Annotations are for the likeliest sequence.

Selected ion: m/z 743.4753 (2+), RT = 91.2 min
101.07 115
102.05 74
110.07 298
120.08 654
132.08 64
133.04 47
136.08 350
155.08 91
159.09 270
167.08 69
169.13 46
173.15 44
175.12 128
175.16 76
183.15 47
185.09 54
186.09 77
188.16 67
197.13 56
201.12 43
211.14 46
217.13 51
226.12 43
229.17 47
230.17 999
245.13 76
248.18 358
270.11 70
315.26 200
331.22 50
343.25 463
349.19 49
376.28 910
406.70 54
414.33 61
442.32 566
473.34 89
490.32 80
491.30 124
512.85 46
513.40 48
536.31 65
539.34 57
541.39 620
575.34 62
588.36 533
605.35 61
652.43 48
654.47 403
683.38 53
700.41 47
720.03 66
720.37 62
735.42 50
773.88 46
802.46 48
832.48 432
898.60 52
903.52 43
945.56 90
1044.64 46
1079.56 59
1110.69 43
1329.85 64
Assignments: 376.28 [y1] | 491.30 [y2] | 588.36 [y3] | 735.42 [y4] | 832.48 [y5] | 945.56 [y6] | 1044.64 [y7] | 343.25 [b1] | 442.32 [b2] | 541.39 [b3] | 654.47 [b4] | 898.60 [b6] | 315.26 [a1] | 414.33 [a2] | 513.40 [a3] | 183.15 [int. LP-CO] | 211.14 [int. LP] | 217.13 [int. PF-CO] | 245.13 [int. PF] | 120.08 [F immonium] | 230.17 [tag ion]
Interpretation: [+229.1629]-LVVLPFPN[+0.9840]K[+229.1629] [0.99]
Chemical formula: C67[13C]8H122N12[15N]2O16
Intensity explained: 64%
Cleavages seen: 8 of 8
Taxon: Canis lupus
Neutral mass: 1484.936 Da
Order taken from the database: none

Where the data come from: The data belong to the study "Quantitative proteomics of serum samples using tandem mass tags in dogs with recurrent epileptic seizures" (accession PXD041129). The sample derives from Canis lupus. Conditions of this sample: material: serum. The protease here was trypsin. These spectra were measured on Q Exactive.